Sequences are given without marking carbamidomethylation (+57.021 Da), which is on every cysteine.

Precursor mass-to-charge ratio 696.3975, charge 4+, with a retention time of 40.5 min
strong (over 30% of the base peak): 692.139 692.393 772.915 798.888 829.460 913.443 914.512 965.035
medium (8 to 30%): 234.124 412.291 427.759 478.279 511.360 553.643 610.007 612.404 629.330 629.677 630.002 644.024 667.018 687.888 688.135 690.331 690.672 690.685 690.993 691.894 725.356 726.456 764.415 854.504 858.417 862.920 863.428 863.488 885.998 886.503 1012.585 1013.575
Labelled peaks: 764.415: y(6), 863.488: y(7) +V, 772.915: y(13)++, 829.460: y(14)++ +L, 885.998: y(15)++ +I, 914.512: y(16)++ +G, 610.007: y(16)+++, 965.035: y(17)++ +T, 412.291: b(4), 511.360: b(5) +V, 612.404: b(6) +T, 726.456: b(7) +N, 854.504: b(8) +Q, 427.759: b(8)++, 478.279: b(9)++ +T, 1012.585: b(10) +G, 691.894: parent-H2O++++, 692.139: parent-NH3++++, 692.393: parent-NH3++++ isotope, 886.503: y(15)++ isotope
Call: KIGIVTNQTGILSDKTHLVDFLLEK (fairly high)
Theoretical neutral mass: 2781.5640 Da | Mass error: -1.1 ppm | Backbone bonds with an ion: 11 of 24 | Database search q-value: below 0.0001 | Measured neutral mass: 2781.561 Da | Residues the ladder does not order: K1-I4, S13-L18, D20-K25

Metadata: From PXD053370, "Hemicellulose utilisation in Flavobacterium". In terms of species, the sample is from Flavobacterium sp. F52. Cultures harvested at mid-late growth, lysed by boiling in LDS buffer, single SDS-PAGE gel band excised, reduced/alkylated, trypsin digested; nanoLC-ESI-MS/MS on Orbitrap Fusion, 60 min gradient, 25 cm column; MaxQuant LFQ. Sample conditions: strain: DSM2064 (UW101); material: whole cells; medium: minimal A medium with xyloglucan. For digestion, trypsin was used. The instrument in this experiment was Orbitrap Fusion.